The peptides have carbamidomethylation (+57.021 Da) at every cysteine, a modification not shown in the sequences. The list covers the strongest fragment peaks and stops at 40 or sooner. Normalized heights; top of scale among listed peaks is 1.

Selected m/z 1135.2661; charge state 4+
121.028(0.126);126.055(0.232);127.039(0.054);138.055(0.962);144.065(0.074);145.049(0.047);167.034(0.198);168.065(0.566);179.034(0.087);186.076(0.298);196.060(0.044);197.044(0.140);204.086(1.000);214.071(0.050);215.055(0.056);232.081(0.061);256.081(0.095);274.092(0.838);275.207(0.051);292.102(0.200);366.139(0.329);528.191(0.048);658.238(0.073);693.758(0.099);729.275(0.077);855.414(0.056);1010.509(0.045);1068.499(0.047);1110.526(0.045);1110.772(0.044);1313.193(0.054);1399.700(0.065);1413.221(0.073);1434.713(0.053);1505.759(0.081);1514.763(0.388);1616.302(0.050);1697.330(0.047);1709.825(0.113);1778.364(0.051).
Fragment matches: no assignments
Peptide: no confident match
Measured neutral mass: 4537.035 Da

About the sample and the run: Species sampled: Homo sapiens. Proteolysis: trypsin. Instrument: Q Exactive (fragmentation by HCD).